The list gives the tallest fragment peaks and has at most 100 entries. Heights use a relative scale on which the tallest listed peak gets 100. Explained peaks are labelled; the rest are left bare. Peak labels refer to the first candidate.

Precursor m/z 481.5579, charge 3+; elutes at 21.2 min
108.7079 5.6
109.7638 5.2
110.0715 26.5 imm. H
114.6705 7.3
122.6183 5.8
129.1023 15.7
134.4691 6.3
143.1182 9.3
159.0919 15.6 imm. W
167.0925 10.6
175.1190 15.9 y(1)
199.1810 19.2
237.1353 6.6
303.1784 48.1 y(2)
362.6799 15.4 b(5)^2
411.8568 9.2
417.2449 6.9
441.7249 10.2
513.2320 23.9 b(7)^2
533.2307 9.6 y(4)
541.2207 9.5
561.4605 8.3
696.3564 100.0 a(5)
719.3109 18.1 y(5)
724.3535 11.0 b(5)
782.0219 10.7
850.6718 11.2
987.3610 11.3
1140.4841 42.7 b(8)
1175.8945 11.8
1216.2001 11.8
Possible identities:
1. [+57.0215]-REHPFWDDQR - 30%
2. REH[+57.0215]PFWDDQR - 25%
3. RE[+57.0215]HPFWDDQR - 15%
The peaks do not settle the modification site.

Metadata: This one is from Apis mellifera. Protease used: trypsin. Acquired on Q Exactive HF-X.